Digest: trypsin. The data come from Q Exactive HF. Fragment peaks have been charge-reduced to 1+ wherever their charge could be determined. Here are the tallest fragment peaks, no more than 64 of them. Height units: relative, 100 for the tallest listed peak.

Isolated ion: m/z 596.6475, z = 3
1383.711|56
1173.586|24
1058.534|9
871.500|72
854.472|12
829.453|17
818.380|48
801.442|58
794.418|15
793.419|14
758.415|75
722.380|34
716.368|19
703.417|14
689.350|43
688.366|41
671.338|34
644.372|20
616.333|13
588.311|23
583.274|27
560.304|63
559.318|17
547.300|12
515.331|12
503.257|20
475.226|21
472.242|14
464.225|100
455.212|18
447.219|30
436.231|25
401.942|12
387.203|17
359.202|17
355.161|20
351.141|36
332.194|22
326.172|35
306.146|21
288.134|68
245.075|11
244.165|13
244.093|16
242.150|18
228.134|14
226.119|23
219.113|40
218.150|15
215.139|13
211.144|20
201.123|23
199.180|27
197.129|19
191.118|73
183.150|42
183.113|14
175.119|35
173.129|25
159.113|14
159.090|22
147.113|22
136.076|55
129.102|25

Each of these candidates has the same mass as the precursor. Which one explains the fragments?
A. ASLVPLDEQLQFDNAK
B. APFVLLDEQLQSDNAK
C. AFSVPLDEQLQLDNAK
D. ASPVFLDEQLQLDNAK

(C)
Series b and y, matched ions: 4 for A, 4 for B, 12 for C and 9 for D.

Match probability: 0.90
Peak assignments:
mz,ion
129.102,y1-H2O
147.113,y1
191.118,a2
201.123,y2-NH3
218.150,y2
219.113,b2
288.134,b3-H2O
306.146,b3
326.172,int(PLD)
332.194,y3
387.203,b4-H2O
447.219,y4
455.212,int(PLDE)
560.304,y5
583.274,int(PLDEQ)
671.338,y6-NH3
688.366,y6
801.442,y7
1058.534,y9
1173.586,y10
1383.711,y12